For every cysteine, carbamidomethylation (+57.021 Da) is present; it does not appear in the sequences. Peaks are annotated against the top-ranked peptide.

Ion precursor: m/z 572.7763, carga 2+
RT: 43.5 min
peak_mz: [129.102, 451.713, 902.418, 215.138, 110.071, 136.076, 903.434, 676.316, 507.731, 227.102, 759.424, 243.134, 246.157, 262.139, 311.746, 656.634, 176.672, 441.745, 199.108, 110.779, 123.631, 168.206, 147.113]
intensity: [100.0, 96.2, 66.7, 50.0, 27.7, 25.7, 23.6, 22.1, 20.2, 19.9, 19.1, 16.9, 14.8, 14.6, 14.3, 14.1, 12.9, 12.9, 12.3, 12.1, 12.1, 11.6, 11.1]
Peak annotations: 246.157 is y2 | 676.316 is y6 | 902.418 is y8 | 451.713 is y8++ | 243.134 is b2 | 215.138 is a2 | 199.108 is internal EP-CO | 227.102 is internal EP
Interpretation: IEPEEATEAR
Reliability: probable
Mods: none; Precursor mass error: -2.4 ppm; Bond coverage: 3 of 9; Measured neutral mass: 1143.538 Da

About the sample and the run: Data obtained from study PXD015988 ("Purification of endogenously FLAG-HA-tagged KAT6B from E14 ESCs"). Source species: Mus musculus. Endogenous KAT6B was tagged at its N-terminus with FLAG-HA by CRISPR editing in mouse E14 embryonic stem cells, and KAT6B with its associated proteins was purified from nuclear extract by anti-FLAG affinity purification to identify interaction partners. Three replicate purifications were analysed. Experimental condition: strain: E14 embryonic stem cells; material: nuclear extract; genotype: endogenous N-terminal FLAG-HA-tagged Kat6b; treatment: FLAG affinity purification, bait KAT6B; extract: anti-FLAG pull-down eluate, in-gel trypsin digest. The protein sample was treated with trypsin for digestion. Run on Orbitrap Fusion Lumos, fragmented with HCD.